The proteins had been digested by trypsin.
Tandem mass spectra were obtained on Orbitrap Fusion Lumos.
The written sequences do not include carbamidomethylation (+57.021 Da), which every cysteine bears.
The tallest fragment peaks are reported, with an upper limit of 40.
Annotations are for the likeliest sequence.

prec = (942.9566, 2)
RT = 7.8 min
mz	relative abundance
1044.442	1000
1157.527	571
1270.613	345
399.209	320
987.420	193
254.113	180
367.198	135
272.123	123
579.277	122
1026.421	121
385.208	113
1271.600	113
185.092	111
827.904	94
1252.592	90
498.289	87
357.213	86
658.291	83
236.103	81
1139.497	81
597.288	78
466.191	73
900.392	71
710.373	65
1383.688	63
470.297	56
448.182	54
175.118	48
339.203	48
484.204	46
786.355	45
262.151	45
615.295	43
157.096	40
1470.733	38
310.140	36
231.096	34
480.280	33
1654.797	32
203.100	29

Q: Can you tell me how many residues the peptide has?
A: 18 residues.

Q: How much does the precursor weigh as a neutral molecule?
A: With 1.00728 as the proton mass, (m/z − 1.00728) × 2 = 1883.899 Da.

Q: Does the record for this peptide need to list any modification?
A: Modifications to report: none.

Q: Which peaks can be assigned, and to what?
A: 175.12 is y1 +R, 262.15 is y2 +S, 399.21 is y3 +H, 658.29 is y6 +GSD, 786.36 is y7 +Q, 900.39 is y8 +N, 987.42 is y9 +S, 1044.44 is y10 +G, 1157.53 is y11 +L, 579.28 is y11^2, 1270.61 is y12 +L, 1383.69 is y13 +I, 1470.73 is y14 +S, 1654.80 is y16 +PS, 827.90 is y16^2, 231.10 is b2 +ET, 615.30 is b6, 1026.42 is y10-H2O, 1139.50 is y11-H2O, 1252.59 is y12-H2O, 310.14 is b3-H2O, 484.20 is b5-H2O, 597.29 is b6-H2O, 710.37 is b7-H2O, 203.10 is a2, 157.10 is internal PS-CO, 185.09 is internal PS, 254.11 is internal PSS-H2O, 272.12 is internal PSS, 385.21 is internal PSSI, 498.29 is internal PSSIL

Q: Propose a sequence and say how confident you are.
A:
1. ETPSSILLGSNQGSDHSR (firm, 99%)

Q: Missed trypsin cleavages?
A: The peptide contains none.

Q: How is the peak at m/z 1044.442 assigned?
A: At m/z 1044.442: y10, corresponding to the last 10 residues (GSNQGSDHSR), charge 1+.